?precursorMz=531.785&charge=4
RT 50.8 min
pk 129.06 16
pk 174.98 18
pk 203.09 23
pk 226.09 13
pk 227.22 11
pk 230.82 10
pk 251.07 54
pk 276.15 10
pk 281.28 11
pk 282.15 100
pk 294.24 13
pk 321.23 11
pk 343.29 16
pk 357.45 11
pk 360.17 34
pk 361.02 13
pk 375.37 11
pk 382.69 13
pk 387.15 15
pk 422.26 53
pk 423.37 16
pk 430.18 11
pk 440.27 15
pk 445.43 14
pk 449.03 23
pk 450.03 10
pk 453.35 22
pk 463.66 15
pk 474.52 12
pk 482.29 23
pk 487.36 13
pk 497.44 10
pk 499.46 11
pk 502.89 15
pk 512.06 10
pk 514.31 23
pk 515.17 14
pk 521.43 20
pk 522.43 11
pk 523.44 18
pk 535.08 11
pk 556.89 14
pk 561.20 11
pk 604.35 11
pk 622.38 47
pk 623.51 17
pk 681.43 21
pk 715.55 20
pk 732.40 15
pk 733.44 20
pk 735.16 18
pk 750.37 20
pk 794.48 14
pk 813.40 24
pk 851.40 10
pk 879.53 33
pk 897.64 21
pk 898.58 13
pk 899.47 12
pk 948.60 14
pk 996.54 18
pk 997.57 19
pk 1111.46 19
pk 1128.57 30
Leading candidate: VKEEAQQLAMVFQTVGAFK (99%)
PTMs: none; Calculated monoisotopic mass: 2123.1085 Da; Cleavages seen: 10 of 18; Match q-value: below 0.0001; Neutral mass: 2123.111 Da; Stretches of unproven order: V1-Q6, L8-A9, G16-A17, F18-K19
Fragment matches:
y2-H2O	276.15
y2	294.24
b6++	343.29
y4	422.26
y4 M+1	423.37
b9++	499.46
y5	521.43
y6-H2O	604.35
y6	622.38
y6 M+1	623.51
y7-H2O	732.40
y7-NH3	733.44
y7	750.37
b7	813.40
y8-H2O	879.53
y8	897.64
y8 M+1	898.58
y9	996.54
b9	997.57
b10	1128.57

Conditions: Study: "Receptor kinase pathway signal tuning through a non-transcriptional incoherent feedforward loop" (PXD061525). The sample is from Arabidopsis thaliana. Anti-GFP immunoprecipitation of MAKR5-GFP, SDS-PAGE, in-gel trypsin digestion (5 lane slices for shotgun, or MAKR5 band for phospho analysis); nano-LC C18 on an Orbitrap Fusion, DDA top speed, HCD, ion-trap MS2. Sample conditions: treatment: CLE45 peptide; material: roots; dose: 20 nM; time: 3 h treatment; extract: anti-GFP immunoprecipitate, gel lane 15-250 kDa. Digestion enzyme: trypsin. Data were collected on Orbitrap Fusion. Low-resolution MS/MS; allow 0.5 m/z on fragment masses.